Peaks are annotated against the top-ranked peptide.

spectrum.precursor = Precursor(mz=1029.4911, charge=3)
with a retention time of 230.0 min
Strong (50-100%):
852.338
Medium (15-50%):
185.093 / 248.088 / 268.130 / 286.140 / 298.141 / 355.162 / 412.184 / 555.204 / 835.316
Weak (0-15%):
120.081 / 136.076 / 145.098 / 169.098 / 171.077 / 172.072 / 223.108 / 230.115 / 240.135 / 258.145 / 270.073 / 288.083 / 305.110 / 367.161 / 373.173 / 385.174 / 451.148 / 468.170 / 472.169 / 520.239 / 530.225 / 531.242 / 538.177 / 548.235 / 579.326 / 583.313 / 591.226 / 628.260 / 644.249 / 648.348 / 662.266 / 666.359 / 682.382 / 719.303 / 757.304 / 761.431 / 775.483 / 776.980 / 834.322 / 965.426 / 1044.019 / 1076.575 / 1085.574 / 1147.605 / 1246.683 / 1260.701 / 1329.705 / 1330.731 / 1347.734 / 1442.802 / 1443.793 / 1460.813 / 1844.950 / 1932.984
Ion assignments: 248.088 = y(2)+, 305.110 = y(3)+, 468.170 = y(4)+, 555.204 = y(5)+, 852.338 = y(8)+, 965.426 = y(9)+, 185.093 = b(2)+, 286.140 = b(3)+, 373.173 = b(4)+, 531.242 = b(6)+, 288.083 = y(3)-NH3+, 451.148 = y(4)-NH3+, 538.177 = y(5)-NH3+, 834.322 = y(8)-H2O+, 835.316 = y(8)-NH3+, 268.130 = b(3)-H2O+, 355.162 = b(4)-H2O+, 412.184 = b(5)-H2O+, 628.260 = b(7)-H2O+, 757.304 = b(8)-H2O+, 258.145 = a(3)+, 169.098 = internal PA, 172.072 = internal GN, 298.141 = internal PAE, 385.174 = internal PAES, 548.235 = internal PAESY, 583.313 = internal PVSGEL, 136.076 = imm(Y)
Top hit: (ac)-AATSGTDEPVSGELVSVAHALSLPAESYGND - good, 90%
Modifications: acetylation on the N-terminus
Molecular formula: C131H204N34O52
Calculated monoisotopic mass: 3085.4364 Da
Backbone bonds with an ion: 10 of 30
Taxon: Homo sapiens

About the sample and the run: Material from Homo sapiens was analysed. The study links exome mutations to quantitative phosphoproteomes to find mutations that attack kinase and SH2 signaling networks. Ovarian cancer cell lines were profiled by spike-in SILAC proteomics and TiO2 phosphoproteomics in three biological replicates each. The data support genome-specific searches for phosphorylation sites created or destroyed by mutations. Sample conditions: material: cultured cells; health: ovarian cancer; strain: OVAS; method: spike-in SILAC, Q Exactive. Fragmentation = HCD.